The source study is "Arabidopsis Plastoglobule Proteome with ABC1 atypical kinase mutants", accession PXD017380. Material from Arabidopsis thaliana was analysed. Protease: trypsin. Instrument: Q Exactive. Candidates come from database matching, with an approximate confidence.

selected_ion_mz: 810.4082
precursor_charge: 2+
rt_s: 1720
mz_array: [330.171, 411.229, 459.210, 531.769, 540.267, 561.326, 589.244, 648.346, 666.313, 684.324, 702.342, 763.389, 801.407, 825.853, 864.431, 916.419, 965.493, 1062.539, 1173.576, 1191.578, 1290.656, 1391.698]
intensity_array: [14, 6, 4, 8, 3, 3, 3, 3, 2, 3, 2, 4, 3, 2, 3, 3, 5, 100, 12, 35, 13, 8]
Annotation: y(5) at 561.326 | y(6) at 648.346 | y(7) at 763.389 | y(8) at 864.431 | y(9) at 965.493 | y(10) at 1062.539 | y(10) 2+ at 531.769 | y(11) at 1191.578 | y(12) at 1290.656 | y(13) at 1391.698 | b(3) at 330.171 | y(11)-H2O at 1173.576 | b(4)-H2O at 411.229 | b(5)-H2O at 540.267 | parent-H2O 2+ at 801.407 | int ETVE at 459.210
Match: VETVEPTTDSSIVDK
Conf.: confident
Close rivals: none close
Precursor mass error: +5.0 ppm | Bond coverage: 9 of 14 | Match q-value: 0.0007 | Cleavage: one end was not made by the enzyme